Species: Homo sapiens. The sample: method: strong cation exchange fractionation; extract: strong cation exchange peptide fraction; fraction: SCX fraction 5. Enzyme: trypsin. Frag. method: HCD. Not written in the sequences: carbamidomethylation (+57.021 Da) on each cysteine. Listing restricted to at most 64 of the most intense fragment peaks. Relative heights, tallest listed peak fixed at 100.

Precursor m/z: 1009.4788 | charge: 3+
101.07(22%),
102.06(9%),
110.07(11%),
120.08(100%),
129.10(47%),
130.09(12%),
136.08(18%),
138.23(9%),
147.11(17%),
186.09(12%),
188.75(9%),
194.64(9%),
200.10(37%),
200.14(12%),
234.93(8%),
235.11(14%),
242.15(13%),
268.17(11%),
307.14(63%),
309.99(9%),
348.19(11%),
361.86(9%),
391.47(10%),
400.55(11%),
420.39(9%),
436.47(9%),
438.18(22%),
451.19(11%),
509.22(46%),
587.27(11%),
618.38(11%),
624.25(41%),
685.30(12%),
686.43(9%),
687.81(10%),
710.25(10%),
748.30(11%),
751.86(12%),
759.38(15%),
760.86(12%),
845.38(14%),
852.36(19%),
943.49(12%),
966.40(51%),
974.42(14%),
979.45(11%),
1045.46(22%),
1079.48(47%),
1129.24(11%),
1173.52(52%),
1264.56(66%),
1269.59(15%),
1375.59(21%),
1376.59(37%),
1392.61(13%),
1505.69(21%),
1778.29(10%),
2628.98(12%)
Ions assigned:
147.11 y(1) +K
307.14 y(2) +C
438.18 y(3) +M
509.22 y(4) +A
624.25 y(5) +D
852.36 y(7) +DL
966.40 y(8) +N
1079.48 y(9) +L
1264.56 y(11) +GQ
1392.61 y(12) +Q
1505.69 y(13) +L
845.38 b(7)
974.42 b(8) +E
1045.46 b(9) +A
1173.52 b(10) +Q
587.27 b(10)^2
760.86 b(13)^2 +ISF
129.10 y(1)-18
130.09 y(1)-17
1375.59 y(12)-17
687.81 y(12)-18^2
1269.59 b(11)-17
751.86 b(13)-18^2
186.09 internal QG
200.10 internal AQ
235.11 internal SF
242.15 internal QI
348.19 internal ISF
101.07 Q immonium
102.06 E immonium
120.08 F immonium
1376.59 y(12)-17+i
ID: KESEEELEAQISFLQGQLNDLDAMCK at M+1 (confidence 0.90)
Modified residues: only the fixed ones; Molecular formula: C127H205N33O48S2; Theoretical neutral mass: 3024.4056 Da; Explained intensity: 76%; Source protein: TBC1 domain family member 5 (TBC1D5, Q92609); Species: Homo sapiens; Order not shown by the fragments: K1-L7, I11-F13, G16-Q17, D20-L21